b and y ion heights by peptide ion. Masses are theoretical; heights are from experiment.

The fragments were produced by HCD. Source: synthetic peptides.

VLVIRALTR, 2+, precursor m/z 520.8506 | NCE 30
	175.12	71 y1
	213.16	100 b2
	276.17	7 y2
	312.23	20 b3
	365.24	6 y6^2
	389.25	4 y3
	414.77	10 y7^2
	460.29	23 y4
	471.32	5 y8^2
	581.41	11 b5
	652.45	3 b6
	765.53	11 b7
	866.58	33 b8

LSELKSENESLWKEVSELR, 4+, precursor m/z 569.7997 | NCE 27
	201.12	12 b2
	288.20	7 y2
	330.17	2 b3
	417.25	1 y3
	430.75	3 y7^2
	504.28	7 y4
	523.79	5 y8^2
	580.33	3 y9^2
	603.35	4 y5
	611.98	5 y15^3
	623.84	9 y10^2
	649.68	14 y16^3
	688.36	3 y11^2
	692.69	28 y17^3
	721.70	100 y18^3
	732.39	7 y6
	745.39	3 y12^2
	809.91	1 y13^2
	837.42	1 b14^2
	853.42	10 y14^2
	860.48	3 y7
	917.47	4 y15^2
	1046.56	2 y8
	1117.54	2 b10

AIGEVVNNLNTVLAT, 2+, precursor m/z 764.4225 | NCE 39
	120.07	39 y1
	185.13	100 b2
	191.10	33 y2
	242.15	37 b3
	304.19	3 y3
	371.19	41 b4
	470.26	25 b5
	569.33	12 b6
	683.37	8 b7
	797.42	16 b8
	910.50	16 b9
	1024.54	5 b10
	1125.59	6 b11

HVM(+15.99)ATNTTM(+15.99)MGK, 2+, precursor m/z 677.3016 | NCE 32
	147.11	10 y1
	204.13	33 y2
	237.13	100 b2
	335.17	21 y3
	384.17	6 b3
	386.18	4 b7^2
	455.21	6 b4
	482.21	14 y4
	583.26	8 y5
	608.77	5 y11^2
	670.30	7 b6
	684.31	4 y6
	771.35	6 b7
	798.35	5 y7
	872.39	6 b8
	899.40	11 y8
	970.43	18 y9
	1019.43	6 b9
	1117.47	35 y10
	1150.47	6 b10
	1216.54	6 y11